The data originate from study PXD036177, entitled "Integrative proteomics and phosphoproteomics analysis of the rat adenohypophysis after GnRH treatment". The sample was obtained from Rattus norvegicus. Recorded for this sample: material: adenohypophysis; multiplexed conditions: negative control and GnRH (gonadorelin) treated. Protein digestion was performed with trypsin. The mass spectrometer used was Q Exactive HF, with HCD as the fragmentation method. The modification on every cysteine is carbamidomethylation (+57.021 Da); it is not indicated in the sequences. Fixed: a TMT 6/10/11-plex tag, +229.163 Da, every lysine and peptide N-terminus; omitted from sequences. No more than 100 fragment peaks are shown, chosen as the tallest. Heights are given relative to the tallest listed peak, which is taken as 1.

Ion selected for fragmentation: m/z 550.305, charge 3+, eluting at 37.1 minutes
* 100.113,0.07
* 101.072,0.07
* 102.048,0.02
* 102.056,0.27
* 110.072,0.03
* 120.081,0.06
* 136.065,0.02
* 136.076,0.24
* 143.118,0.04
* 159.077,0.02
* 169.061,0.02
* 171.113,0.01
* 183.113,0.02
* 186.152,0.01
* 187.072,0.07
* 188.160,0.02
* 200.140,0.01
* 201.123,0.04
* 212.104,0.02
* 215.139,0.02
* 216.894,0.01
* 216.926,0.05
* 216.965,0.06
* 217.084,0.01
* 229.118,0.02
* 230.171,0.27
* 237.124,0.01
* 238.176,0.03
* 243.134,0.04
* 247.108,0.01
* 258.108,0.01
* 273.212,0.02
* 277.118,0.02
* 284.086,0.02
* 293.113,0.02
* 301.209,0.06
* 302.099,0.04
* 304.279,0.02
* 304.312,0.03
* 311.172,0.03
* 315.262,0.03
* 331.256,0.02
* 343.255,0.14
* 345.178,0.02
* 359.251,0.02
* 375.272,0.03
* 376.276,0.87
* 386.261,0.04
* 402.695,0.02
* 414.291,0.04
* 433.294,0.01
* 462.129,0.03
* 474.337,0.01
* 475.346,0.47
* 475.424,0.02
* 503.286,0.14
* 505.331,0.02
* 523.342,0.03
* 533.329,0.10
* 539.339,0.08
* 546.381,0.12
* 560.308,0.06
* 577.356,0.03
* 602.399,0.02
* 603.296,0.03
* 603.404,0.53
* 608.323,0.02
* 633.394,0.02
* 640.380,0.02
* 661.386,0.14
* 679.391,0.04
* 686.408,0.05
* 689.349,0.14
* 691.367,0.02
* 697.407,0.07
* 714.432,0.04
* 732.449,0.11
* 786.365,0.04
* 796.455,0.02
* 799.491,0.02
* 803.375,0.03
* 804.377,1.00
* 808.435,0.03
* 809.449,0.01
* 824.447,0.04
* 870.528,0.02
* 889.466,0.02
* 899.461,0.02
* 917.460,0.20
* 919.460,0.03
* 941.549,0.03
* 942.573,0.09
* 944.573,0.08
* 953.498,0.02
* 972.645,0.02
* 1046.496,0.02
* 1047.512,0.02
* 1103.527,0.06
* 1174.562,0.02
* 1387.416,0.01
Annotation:
ion	m/z
y1 +K	376.276
y2 +V	475.346
y2²⁺	238.176
y3 +A	546.381
y4 +G	603.404
y5 +E	732.449
b1 +I	343.255
b2 +C	503.286
b3 +G	560.308
b4 +E	689.349
b5 +D	804.377
b6 +L	917.460
b7 +E	1046.496
b8 +G	1103.527
b9 +A	1174.562
y1-NH3	359.251
y5-H2O	714.432
b5-H2O	786.365
a1	315.262
a6	889.466
int. AV-CO	143.118
int. GE-CO	159.077
int. GE-H2O	169.061
int. AV	171.113
int. GE	187.072
int. DL-CO	201.123
int. LE-CO	215.139
int. DL	229.118
int. LE	243.134
int. EGA	258.108
int. GED-H2O	284.086
int. GED	302.099
int. CGED	462.129
immonium E	102.056
cleaved tag	230.171
Interpretation: ICGEDLEGAVK 0.99
Mods: only the fixed ones
Formula: C65[13C]8H123N15[15N]2O23S
Explained intensity: 68%
Backbone bonds with an ion: 10 of 10
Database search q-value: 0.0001
Species: Rattus norvegicus
Order not shown by the fragments: none